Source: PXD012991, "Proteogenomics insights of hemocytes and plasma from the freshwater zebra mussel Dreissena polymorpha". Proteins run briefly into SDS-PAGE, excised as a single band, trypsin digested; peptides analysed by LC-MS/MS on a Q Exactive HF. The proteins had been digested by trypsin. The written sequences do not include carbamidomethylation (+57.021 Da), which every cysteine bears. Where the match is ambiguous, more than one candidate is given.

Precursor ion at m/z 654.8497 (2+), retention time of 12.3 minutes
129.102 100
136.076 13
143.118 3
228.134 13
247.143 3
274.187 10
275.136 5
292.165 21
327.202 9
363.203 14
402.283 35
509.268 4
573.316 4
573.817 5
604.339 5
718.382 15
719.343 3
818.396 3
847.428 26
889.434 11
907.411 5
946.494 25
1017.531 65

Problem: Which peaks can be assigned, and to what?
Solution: 402.283 y3 +VRK; 604.339 y5 +SD; 718.382 y6 +N; 847.428 y7 +E; 946.494 y8 +V; 1017.531 y9 +A; 509.268 y9^2; 573.316 y10^2 +K; 292.165 b2 +YK; 363.203 b3 +A; 907.411 b8; 129.102 y1-18; 275.136 b2-17; 136.076 immonium Y; 573.817 y10^2 iso1

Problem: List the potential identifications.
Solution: YKAVENSDVRK - secure

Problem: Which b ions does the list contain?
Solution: b2, b3 and b8.

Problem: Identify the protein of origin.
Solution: Integrin alpha third immunoglobulin-like domain-containing protein (DPMN_191444, A0A9D3Y2B4), residues 165 to 175.